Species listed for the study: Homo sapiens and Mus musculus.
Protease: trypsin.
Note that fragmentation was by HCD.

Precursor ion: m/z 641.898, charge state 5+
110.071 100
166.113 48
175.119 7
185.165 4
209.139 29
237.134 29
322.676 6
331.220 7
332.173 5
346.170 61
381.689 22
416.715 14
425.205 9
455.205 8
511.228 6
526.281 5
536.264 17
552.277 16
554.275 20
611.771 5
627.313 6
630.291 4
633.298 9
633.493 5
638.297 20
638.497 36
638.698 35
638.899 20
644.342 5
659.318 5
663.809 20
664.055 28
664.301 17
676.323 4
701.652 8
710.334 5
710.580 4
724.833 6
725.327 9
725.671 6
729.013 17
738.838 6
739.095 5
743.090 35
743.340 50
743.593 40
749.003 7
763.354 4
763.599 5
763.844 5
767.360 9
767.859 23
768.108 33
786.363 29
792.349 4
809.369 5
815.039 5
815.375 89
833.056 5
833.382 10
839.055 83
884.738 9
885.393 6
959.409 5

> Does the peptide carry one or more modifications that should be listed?
The answer is no.

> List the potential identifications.
1. HVMSVHASGDASHTARDEVDAAESTPTDRR	very high

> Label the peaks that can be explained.
- immonium H, 110.071
- y2^2, 166.113
- y1, 175.119
- a2, 209.139
- b2, 237.134
- y5^2, 322.676
- y2, 331.220
- b6^2, 346.170
- b7^2, 381.689
- y7^2, 416.715
- b8^2, 425.205
- b4, 455.205
- b10^2, 511.228
- a5, 526.281
- b5-H2O, 536.264
- y10^2, 552.277
- b5, 554.275
- y5-NH3, 627.313
- b18^3, 630.291
- precursor-H2O^5, 638.297
- precursor-NH3^5, 638.497
- precursor-NH3^5 13C, 638.698
- precursor-NH3^5 13C2, 638.899
- y5, 644.342
- y12^2, 659.318
- y18^3, 676.323
- b20^3, 701.652
- b21^3, 725.327
- y20^3, 729.013
- b22^3, 749.003
- y21^3, 767.360
- y22^3, 786.363
- y23^3, 815.375
- y24^3, 839.055
- y25^3, 884.738

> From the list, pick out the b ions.
b2, b4, b5, b6, b7, b8, b10, b18, b20, b21 and b22.

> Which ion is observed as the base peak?
The ion observed at m/z 110.071 is immonium H. It represents the immonium ion of histidine.

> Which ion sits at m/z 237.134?
Assignment for m/z 237.134: b2, i.e. the first 2 residues (HV), charge 1+.